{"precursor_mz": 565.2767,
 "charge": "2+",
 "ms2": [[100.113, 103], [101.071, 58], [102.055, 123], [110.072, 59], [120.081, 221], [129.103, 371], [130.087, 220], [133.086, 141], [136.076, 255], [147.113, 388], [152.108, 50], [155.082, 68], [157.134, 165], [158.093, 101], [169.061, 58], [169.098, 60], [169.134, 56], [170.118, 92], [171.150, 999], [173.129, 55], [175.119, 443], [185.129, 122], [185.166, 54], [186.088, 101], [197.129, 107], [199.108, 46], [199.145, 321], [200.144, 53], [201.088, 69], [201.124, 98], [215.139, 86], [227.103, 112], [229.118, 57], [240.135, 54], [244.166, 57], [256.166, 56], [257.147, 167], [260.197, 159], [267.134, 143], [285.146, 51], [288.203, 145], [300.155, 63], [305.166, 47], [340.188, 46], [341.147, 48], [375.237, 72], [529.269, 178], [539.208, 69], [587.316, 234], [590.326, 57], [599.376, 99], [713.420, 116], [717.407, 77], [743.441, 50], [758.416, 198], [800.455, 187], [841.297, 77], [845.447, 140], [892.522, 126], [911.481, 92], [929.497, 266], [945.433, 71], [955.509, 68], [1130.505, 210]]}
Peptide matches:
  ANELDPDSLR (confidence 90%)
Modifications: none
Molecular formula: C46H76N14O19
Calculated mass: 1128.5411 Da
Precursor mass error: -2.0 ppm
Explained intensity: 15%
Cleavages seen: 5 of 9
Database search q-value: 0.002
Protein's organism: Homo sapiens
Matched peaks: {"102.055": "immonium E", "158.093": "a2+", "169.061": "b2-NH3+", "175.119": "y1+", "186.088": "b2+", "288.203": "y2+", "375.237": "y3+", "587.316": "y5+"}

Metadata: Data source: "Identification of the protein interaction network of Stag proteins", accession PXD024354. The sample analysed here came from Homo sapiens. Conditions of this sample: strain: HCT116 RAD21-mAID-mClover OsTIR1; material: chromatin-bound protein immunoprecipitate. The proteins had been digested by trypsin. Analysis was carried out on Q Exactive. Charge deconvolution was applied to those fragments whose charge was readable.